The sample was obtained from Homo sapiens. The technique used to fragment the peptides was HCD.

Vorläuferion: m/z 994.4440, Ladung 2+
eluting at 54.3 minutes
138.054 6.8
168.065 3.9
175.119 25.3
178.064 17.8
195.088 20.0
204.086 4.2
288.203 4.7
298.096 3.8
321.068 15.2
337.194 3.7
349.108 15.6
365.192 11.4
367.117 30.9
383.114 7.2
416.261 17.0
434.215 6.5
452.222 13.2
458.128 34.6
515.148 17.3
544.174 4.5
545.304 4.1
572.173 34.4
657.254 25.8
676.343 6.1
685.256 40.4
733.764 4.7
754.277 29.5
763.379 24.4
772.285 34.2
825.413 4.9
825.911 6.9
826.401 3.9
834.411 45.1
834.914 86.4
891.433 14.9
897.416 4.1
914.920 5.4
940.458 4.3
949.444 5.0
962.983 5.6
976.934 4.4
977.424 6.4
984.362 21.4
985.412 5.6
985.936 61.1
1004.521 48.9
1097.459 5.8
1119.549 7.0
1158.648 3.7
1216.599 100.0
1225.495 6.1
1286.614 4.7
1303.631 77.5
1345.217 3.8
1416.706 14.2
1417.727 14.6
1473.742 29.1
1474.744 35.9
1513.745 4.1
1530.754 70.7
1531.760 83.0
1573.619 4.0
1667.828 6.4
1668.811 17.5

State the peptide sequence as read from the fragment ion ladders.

Precursor m/z 994.4440, charge 2+, neutral mass 1986.873 Da.

y-ion series, C-terminus onward, starting at 19.018 (water plus a proton):
y1 175.119: +156.101 = R
y2 288.203: +113.084 = L/I
y3 416.261: +128.058 = Q
y4 545.304: +129.043 = E
y5 676.343: +131.039 = M
y6 763.379: +87.036 = S
y7 891.433: +128.054 = Q
y8 1004.521: +113.088 = L/I
y9 1119.549: +115.028 = D
y10 1216.599: +97.050 = P
y11 1303.631: +87.032 = S
y12 1416.706: +113.075 = L/I
y13 1473.742: +57.036 = G
y14 1530.754: +57.012 = G
y15 1667.828: +137.074 = H
From: last y ion; to: whole peptide (MH+); difference: 320.05 = a gap consistent with C(+57.02) + C(+57.02)

With a proton (1.007) as the starting point, the b ladder from the N-terminus reads:
b2 321.068: +320.061 = a gap consistent with C(+57.02) + C(+57.02)
b3 458.128: +137.060 = H
b4 515.148: +57.020 = G
b5 572.173: +57.025 = G
b6 685.256: +113.083 = L/I
b7 772.285: +87.029 = S
b9 984.362: +212.077 = a mass that would fit D + P
b10 1097.459: +113.097 = L/I

Combined: <320.061>HGGLSPDLQSMEQLR. These steps give only the mass of each gap. L is written for L/I.

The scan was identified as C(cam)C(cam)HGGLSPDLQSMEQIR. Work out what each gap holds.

320.061: C(cam)C(cam), 320.061 by calculation
The whole peptide comes to 1986.871 Da, against 1986.873 measured.

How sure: 99%
Peak labels: 175.12 = y1, 195.09 = internal-HG, 288.20 = y2, 298.10 = internal-C(cam)H, 321.07 = b2, 365.19 = internal-HGGL, 416.26 = y3, 458.13 = b3, 515.15 = b4, 544.17 = a5, 545.30 = y4, 572.17 = b5, 676.34 = y5, 685.26 = b6, 754.28 = b7-H2O, 763.38 = y6, 772.29 = b7, 825.41 = y15-H2O 2+, 825.91 = y15-H2O 2+ isotope, 834.41 = y15 2+, 834.91 = y15 2+ isotope, 891.43 = y7, 984.36 = b9, 985.94 = prec-NH3 2+, 1004.52 = y8, 1097.46 = b10, 1119.55 = y9, 1216.60 = y10, 1225.50 = b11, 1286.61 = y11-NH3, 1303.63 = y11, 1416.71 = y12, 1473.74 = y13, 1474.74 = y13 isotope, 1513.75 = y14-NH3, 1530.75 = y14, 1531.76 = y14 isotope, 1667.83 = y15